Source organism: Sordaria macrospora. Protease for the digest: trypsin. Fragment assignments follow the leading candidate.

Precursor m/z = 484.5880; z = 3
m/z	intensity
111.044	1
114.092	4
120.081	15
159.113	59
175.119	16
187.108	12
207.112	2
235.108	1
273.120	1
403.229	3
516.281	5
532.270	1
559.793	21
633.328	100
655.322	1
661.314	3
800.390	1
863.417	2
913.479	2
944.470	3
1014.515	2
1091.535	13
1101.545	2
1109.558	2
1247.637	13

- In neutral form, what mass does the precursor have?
  Result 1450.742 Da; calc: (m/z − 1.00728) × 3.

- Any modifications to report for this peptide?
  None to report.

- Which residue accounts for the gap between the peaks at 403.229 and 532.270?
  The two peaks differ by 129.041; this matches glutamate (E), residue mass 129.043.

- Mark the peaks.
  y(10) 2+ = 633.328; a(2) = 159.113; y(9) 2+ = 559.793; y(1) = 175.119; F immonium = 120.081; y(10)-H2O = 1247.637; b(2) = 187.108; y(8) 2+ = 516.281; y(5) = 661.314; y(3) = 403.229; int(FS-CO) = 207.112; y(7)-NH3 = 913.479; y(8)-NH3 = 1014.515; y(9)-NH3 = 1101.545; int(FS) = 235.108; y(6)-NH3 = 800.390; y(2)-NH3 = 273.120; y(4) = 532.270

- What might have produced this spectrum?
  SVFSTLREELDR
Probability: 99%
Could also be: none

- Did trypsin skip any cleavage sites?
  Missed cleavage count: 1; located after R7.

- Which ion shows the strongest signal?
  What appears at m/z 633.328 is y(10) 2+, namely the last 10 residues (FSTLREELDR), charge 2+.